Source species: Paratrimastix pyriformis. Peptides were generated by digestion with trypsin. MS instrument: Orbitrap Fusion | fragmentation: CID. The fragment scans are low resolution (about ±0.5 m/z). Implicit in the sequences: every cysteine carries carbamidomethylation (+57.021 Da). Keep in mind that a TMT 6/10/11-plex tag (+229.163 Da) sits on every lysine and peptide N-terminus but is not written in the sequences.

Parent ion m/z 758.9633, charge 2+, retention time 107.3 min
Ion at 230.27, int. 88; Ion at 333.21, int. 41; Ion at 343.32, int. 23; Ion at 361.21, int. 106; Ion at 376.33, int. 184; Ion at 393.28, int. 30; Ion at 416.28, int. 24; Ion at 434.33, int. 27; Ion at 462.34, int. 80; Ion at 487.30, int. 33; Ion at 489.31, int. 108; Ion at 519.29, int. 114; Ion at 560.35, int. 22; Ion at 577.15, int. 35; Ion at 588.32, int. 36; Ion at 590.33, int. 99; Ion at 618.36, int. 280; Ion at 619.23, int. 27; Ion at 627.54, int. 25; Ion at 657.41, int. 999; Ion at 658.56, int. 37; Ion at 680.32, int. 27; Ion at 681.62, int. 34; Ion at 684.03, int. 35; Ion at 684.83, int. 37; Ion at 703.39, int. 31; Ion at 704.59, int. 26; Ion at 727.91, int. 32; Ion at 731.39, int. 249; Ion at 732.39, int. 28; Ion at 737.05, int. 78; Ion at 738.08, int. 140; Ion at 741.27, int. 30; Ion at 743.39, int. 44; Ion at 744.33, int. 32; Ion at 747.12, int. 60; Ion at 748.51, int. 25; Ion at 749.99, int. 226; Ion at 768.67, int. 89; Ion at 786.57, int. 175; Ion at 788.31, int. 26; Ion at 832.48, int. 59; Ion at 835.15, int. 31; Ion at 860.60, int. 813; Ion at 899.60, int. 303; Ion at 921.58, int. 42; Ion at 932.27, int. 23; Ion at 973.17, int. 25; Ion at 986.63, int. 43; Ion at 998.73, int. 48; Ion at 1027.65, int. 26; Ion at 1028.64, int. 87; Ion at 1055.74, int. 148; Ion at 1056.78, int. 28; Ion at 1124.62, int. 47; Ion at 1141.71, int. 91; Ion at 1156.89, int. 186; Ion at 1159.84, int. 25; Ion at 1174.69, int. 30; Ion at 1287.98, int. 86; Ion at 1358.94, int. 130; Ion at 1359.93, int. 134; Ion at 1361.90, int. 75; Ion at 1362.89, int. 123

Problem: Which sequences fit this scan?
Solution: MTGVLEPALK
ID confidence: very high

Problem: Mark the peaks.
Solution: 376.33 (y1+); 489.31 (y2+); 560.35 (y3+); 657.41 (y4+); 786.57 (y5+); 899.60 (y6+); 998.73 (y7+); 1055.74 (y8+); 1156.89 (y9+); 361.21 (b1+); 462.34 (b2+); 519.29 (b3+); 618.36 (b4+); 731.39 (b5+); 860.60 (b6+); 1028.64 (b8+); 1141.71 (b9+); 333.21 (a1+); 434.33 (a2+); 590.33 (a4+); 749.99 (p-H2O++); 619.23 (b4+ M+1); 658.56 (y4+ M+1); 732.39 (b5+ M+1); 1056.78 (y8+ M+1)